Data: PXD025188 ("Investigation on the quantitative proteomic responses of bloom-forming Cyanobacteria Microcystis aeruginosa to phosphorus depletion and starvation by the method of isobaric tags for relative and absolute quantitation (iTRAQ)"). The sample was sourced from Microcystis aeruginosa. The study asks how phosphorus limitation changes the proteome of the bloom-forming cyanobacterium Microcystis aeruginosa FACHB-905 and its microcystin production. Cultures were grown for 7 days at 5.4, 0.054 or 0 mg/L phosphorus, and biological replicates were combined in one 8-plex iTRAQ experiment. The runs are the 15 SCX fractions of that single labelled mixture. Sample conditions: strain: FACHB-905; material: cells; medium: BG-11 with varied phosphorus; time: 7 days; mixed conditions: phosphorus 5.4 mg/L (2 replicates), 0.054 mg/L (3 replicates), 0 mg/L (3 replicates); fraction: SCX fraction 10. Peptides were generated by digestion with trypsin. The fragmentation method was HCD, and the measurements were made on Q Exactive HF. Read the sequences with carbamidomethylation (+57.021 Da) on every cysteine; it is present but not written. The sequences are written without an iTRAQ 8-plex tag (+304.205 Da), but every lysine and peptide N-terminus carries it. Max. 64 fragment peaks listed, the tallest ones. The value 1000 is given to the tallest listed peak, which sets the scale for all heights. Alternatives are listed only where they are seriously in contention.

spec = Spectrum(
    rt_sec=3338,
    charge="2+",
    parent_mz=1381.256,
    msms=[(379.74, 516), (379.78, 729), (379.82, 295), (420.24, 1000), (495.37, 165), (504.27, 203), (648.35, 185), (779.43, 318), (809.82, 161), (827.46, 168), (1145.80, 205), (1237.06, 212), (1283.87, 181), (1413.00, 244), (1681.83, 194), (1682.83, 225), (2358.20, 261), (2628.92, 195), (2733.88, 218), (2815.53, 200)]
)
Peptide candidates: {"DIDKPFLMAVEDVFSITGR": "60%"}
Marked peaks: 420.24 b1 | 779.43 y7 | 1682.83 y15+i | 1681.83 y15 | 648.35 b3